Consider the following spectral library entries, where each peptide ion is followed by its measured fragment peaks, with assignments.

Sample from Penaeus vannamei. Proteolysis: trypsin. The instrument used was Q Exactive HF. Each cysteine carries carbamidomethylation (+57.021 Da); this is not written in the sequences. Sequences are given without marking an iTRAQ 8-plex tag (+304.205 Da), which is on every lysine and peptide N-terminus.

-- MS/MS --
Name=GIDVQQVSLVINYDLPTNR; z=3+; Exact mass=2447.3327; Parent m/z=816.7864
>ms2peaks
110.071 / 7;
136.075 / 5 "Y immonium";
141.093 / 18;
143.101 / 4;
145.099 / 7;
147.110 / 9;
172.124 / 100;
175.119 / 7 "y1";
201.181 / 7;
203.099 / 9;
203.184 / 4;
219.191 / 7;
221.194 / 4;
253.078 / 6;
305.207 / 8;
345.208 / 4;
361.106 / 5;
364.264 / 76;
392.241 / 5;
404.276 / 17;
451.314 / 4;
470.237 / 4 "y4-NH3";
473.266 / 8;
475.315 / 6 "b2";
487.260 / 12 "y4";
505.326 / 5;
551.346 / 5;
557.313 / 4;
590.342 / 12 "b3";
596.313 / 6;
600.347 / 14 "y5";
645.382 / 4;
652.396 / 7;
689.411 / 9 "b4";
715.375 / 5 "y6";
729.399 / 6;
945.528 / 7 "b6";
992.479 / 6 "y8";
1105.553 / 5 "y9";
1113.604 / 4 "b8-H2O"
Reliability: firm, 99%